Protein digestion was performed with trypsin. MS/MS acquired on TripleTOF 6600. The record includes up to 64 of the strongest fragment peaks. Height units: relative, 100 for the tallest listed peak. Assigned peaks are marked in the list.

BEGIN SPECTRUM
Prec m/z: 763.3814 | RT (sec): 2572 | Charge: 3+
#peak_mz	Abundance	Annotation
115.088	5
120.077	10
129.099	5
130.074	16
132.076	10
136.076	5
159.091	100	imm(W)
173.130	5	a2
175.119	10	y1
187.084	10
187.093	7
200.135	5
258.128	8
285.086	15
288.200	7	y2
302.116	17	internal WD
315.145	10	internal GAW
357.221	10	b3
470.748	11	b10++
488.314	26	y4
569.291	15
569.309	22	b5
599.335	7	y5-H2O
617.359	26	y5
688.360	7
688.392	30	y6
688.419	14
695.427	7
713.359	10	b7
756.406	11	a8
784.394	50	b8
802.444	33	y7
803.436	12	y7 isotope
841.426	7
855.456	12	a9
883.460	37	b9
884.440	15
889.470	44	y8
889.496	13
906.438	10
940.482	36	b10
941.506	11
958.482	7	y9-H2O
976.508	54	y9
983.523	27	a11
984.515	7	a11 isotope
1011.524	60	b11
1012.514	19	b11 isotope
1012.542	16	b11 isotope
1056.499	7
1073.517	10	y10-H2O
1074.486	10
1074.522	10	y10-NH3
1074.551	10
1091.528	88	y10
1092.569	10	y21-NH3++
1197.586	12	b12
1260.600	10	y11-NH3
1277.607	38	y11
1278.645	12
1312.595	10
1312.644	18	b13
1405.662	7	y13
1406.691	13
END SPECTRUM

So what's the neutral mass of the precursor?
It comes to 2287.122 Da, via (m/z − 1.00728) × 3.

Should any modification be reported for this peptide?
The answer is no.

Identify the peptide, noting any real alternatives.
SIRPDGSAVGAWDSSNAESLIR
Certainty: very high

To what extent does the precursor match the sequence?
That is an error of +1.3 ppm, since the calculated m/z is 763.3804.

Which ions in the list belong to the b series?
b3, b5, b7, b8, b9, b10, b11, b12 and b13.